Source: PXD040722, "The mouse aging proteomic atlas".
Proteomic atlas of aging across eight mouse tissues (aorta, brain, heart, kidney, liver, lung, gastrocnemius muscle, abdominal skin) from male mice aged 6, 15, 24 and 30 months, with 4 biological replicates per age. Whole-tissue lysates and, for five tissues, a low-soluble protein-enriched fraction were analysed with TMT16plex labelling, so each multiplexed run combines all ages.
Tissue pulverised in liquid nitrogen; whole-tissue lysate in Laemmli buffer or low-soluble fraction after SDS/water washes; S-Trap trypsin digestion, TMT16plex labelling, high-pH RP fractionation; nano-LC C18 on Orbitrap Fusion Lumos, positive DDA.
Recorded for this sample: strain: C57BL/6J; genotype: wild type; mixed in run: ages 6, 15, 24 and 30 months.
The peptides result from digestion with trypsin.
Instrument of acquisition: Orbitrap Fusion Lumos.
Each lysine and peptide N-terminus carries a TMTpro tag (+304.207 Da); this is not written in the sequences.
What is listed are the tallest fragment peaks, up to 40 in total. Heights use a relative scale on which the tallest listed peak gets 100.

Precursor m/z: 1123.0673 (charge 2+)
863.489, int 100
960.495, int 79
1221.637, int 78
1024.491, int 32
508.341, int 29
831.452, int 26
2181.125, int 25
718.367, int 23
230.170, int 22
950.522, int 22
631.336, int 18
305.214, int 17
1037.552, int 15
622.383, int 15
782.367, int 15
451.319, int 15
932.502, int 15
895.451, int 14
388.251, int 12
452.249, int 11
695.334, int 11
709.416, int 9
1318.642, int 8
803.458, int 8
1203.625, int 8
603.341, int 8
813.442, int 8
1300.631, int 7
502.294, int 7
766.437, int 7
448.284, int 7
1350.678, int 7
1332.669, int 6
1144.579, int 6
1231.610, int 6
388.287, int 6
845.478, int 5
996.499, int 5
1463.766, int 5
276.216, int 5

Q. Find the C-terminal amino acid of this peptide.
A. Lysine (K)

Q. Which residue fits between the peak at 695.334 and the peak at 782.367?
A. A residue mass of 87.032, that of serine (S), matches the observed gap of 87.033.

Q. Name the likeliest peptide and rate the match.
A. M(ox)NESLEPSSSPGSNGK
Estimated confidence: almost certain

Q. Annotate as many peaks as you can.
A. 451.319 is y1+, 508.341 is y2+, 622.383 is y3+, 709.416 is y4+, 766.437 is y5+, 863.489 is y6+, 950.522 is y7+, 1037.552 is y8+, 1221.637 is y10+, 1350.678 is y11+, 1463.766 is y12+, 452.249 is b1+, 695.334 is b3+, 782.367 is b4+, 895.451 is b5+, 1024.491 is b6+, 845.478 is y6-H2O+, 932.502 is y7-H2O+, 1203.625 is y10-H2O+, 1332.669 is y11-H2O+, 502.294 is b2-CH4SO+, 631.336 is b3-CH4SO+, 718.367 is b4-CH4SO+, 831.452 is b5-CH4SO+, 960.495 is b6-CH4SO+, 1144.579 is b8-CH4SO+, 1231.610 is b9-CH4SO+, 1318.642 is b10-CH4SO+, 996.499 is a6+, 305.214 is tag ion

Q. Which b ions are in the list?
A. b1, b3, b4, b5 and b6.

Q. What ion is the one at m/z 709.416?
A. Peak at m/z 709.416, assigned y4+: the last 4 residues (SNGK), charge 1+.

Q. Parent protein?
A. Ras-related protein Rab-3D (Rab3d, P35276), residues 187 to 202.